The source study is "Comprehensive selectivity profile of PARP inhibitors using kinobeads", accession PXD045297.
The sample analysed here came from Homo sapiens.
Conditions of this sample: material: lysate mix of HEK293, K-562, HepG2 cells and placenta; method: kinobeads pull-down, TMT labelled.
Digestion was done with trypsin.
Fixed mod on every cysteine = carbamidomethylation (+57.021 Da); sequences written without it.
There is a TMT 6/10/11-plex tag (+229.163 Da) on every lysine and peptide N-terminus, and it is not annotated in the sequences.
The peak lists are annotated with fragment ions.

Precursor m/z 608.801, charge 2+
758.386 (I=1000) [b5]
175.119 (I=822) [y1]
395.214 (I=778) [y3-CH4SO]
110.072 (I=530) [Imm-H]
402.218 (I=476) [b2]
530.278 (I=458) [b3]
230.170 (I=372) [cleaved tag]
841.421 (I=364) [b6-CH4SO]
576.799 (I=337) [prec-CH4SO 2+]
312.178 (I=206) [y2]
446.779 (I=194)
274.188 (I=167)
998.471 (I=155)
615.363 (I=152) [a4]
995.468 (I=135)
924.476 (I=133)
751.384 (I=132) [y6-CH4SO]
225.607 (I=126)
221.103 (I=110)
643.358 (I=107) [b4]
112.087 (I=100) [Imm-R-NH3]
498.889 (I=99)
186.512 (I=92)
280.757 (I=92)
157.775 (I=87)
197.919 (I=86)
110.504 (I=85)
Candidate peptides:
* GDQIDM[Oxidation]HR | 99%
Molecular formula: C46[13C]4H82N15[15N]O17S
Monoisotopic mass: 1215.5869 Da
Intensity explained: 79%
Bonds covered: 6 of 7
Protein: Isochorismatase domain-containing protein 1 (ISOC1, Q96CN7)
Residues: 59-66
Protein's organism: Homo sapiens
Neutral mass: 1215.587 Da
Termini: one end was not made by the enzyme
Residues the ladder does not order: G1-D2